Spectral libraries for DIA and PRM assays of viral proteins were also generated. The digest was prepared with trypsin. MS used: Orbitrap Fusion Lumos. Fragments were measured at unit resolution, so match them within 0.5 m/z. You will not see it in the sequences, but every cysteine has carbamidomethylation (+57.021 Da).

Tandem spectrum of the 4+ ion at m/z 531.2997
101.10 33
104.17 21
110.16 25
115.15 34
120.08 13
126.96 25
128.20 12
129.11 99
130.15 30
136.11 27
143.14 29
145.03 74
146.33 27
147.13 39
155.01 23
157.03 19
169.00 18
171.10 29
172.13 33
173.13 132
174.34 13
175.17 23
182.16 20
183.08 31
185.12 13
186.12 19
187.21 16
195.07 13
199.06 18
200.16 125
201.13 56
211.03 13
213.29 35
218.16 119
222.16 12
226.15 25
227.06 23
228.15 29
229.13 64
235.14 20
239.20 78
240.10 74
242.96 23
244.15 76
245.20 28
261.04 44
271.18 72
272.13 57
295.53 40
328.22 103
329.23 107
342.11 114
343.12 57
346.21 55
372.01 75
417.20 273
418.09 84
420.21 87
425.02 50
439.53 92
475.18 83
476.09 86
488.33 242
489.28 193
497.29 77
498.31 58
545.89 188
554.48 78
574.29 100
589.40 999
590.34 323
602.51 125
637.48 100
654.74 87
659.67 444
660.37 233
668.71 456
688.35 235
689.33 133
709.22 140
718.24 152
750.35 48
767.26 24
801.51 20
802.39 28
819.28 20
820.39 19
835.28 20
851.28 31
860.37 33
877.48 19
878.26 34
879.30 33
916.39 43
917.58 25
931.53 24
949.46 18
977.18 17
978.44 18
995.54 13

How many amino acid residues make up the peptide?
Its length is 20 residues.

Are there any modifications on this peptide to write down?
None to report.

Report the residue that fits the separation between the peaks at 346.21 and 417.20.
The residue matching the gap of 70.99 is alanine (A), residue mass 71.04.

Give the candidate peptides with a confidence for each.
QKYPHLQVIGGNVVTAAQAK, 0.99

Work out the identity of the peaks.
y6 (589.40), b12++ (668.71), y6 13C (590.34), y4 (417.20), y5 (488.33), y7 (688.35), b13++ (718.24), y7 13C (689.33), b11-H2O++ (602.51), y2-H2O (200.16), y2 (218.16), y3-NH3 (329.23), b10-NH3++ or b10-H2O++ (574.29), y1-H2O or b2++ (129.11), b3 (420.21), y4 13C (418.09), a2 (229.13), y3 (346.21), b6-NH3 (750.35), y1 (147.13), a1 (101.10), immonium Y (136.11), immonium H (110.16)